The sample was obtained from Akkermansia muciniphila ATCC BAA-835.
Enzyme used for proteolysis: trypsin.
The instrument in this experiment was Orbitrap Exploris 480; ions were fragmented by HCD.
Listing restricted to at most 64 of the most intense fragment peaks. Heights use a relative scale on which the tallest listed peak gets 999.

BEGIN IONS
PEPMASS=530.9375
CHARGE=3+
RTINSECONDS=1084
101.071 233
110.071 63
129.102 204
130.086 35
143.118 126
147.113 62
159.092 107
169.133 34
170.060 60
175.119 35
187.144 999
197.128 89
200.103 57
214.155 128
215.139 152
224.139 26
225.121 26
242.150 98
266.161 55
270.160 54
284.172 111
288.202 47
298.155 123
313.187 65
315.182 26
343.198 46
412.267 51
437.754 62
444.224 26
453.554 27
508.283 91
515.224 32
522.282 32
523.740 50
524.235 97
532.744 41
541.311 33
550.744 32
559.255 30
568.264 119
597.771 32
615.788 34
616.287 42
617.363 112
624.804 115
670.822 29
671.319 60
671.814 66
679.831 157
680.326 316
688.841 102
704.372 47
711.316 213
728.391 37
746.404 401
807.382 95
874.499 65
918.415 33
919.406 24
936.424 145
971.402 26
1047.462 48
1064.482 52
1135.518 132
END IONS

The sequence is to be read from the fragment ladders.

For precursor m/z 530.9375 and charge 3+: neutral mass 1589.791 Da.

y ladder from the C-terminus, baseline water + proton = 19.018:
y1 147.113: +128.095 = K
y2 284.172: +137.059 = H
y3 412.267: +128.095 = K
y4 541.311: +129.044 = E
y5 704.372: +163.061 = Y
y6 807.382: +103.010 = C
y7 936.424: +129.042 = E
y8 1064.482: +128.058 = Q
y9 1135.518: +71.036 = A
From the final y ion to the full peptide (MH+): 455.28 = residues not identified by this step

For the b series, read from the N-terminus and start from a proton (1.007):
b2 215.139: +214.132 = perhaps L/I + T (order unknown)
b3 343.198: +128.059 = Q

The complement of y 1135.518 lies 113.09 from b 343.198: L/I

So far the sequence reads [214.132]QLAQECYEKHK, with masses in place of the unread parts. Mass does not tell L from I, so L stands for either.

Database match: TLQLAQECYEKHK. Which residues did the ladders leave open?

- TL: calculated 214.132, observed 214.132
The whole peptide comes to 1589.787 Da, against 1589.791 measured.

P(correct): 99%
Peak labels: 101.071 = Imm-Q; 110.071 = Imm-H; 129.102 = y(1)-H2O+; 130.086 = y(1)-NH3+; 147.113 = y(1)+; 187.144 = a(2)+; 197.128 = b(2)-H2O+; 200.103 = int AQ; 214.155 = int LQ-CO; 215.139 = b(2)+; 242.150 = int LQ; 266.161 = y(2)-H2O+; 284.172 = y(2)+; 313.187 = int QLA; 343.198 = b(3)+; 412.267 = y(3)+; 523.740 = y(8)-H2O++; 524.235 = y(8)-NH3++; 532.744 = y(8)++; 541.311 = y(4)+; 559.255 = y(9)-H2O++; 568.264 = y(9)++; 616.287 = y(10)-NH3++; 624.804 = y(10)++; 679.831 = y(11)-H2O++; 680.326 = y(11)-NH3++; 688.841 = y(11)++; 704.372 = y(5)+; 807.382 = y(6)+; 918.415 = y(7)-H2O+; 919.406 = y(7)-NH3+; 936.424 = y(7)+; 1047.462 = y(8)-NH3+; 1064.482 = y(8)+; 1135.518 = y(9)+
Looks chimeric with: WKETVELR, charge 2, m/z 530.79; its peaks: 175.119 = y(1)+; 288.202 = y(2)+; 315.182 = b(2)+; 444.224 = b(3)+; 617.363 = y(5)+; 746.404 = y(6)+; 874.499 = y(7)+